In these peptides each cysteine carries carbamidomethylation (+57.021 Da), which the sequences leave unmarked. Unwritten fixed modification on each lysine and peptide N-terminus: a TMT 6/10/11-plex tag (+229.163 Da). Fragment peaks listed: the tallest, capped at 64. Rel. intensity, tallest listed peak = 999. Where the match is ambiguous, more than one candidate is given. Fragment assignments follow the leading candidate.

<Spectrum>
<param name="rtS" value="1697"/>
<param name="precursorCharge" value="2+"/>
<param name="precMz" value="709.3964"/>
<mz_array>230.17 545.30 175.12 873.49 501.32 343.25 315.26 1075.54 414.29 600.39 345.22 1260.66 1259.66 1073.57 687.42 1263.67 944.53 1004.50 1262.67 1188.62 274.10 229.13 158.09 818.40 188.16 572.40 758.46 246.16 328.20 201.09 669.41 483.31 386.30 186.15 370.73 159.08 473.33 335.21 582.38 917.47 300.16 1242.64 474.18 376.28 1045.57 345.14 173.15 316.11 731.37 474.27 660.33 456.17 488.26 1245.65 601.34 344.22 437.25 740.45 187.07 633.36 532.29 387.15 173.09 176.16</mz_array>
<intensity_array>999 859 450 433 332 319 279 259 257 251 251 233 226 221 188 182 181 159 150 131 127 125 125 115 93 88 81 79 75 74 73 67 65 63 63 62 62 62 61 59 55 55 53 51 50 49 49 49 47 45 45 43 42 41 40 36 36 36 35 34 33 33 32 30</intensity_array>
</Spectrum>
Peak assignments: 175.12 y_1 | 246.16 y_2 | 345.22 y_3 | 474.27 y_4 | 545.30 y_5 | 660.33 y_6 | 731.37 y_7 | 818.40 y_8 | 917.47 y_9 | 1004.50 y_10 | 1075.54 y_11 | 343.25 b_1 | 414.29 b_2 | 501.32 b_3 | 600.39 b_4 | 687.42 b_5 | 758.46 b_6 | 873.49 b_7 | 944.53 b_8 | 1073.57 b_9 | 158.09 y_1-NH3 | 229.13 y_2-NH3 | 328.20 y_3-NH3 | 483.31 b_3-H2O | 582.38 b_4-H2O | 669.41 b_5-H2O | 740.45 b_6-H2O | 315.26 a_1 | 386.30 a_2 | 473.33 a_3 | 572.40 a_4 | 1045.57 a_9 | 159.08 internal AS | 173.09 internal AE-CO | 187.07 internal AD | 201.09 internal AE | 274.10 internal SAD | 300.16 internal AEV | 316.11 internal DAE | 345.14 internal SADA | 387.15 internal ADAE | 230.17 cleaved tag
Sequence: LASVSADAEVAR [99%]
Mods: only the fixed ones
Chemical formula: C57[13C]4H105N16[15N]O21
Precursor mass error: +0.5 ppm
Species: Rattus norvegicus

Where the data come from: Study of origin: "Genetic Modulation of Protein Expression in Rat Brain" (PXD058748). The sample was taken from Rattus norvegicus. Protease: trypsin. Peptides were fragmented with HCD and the spectra were recorded on Orbitrap Fusion.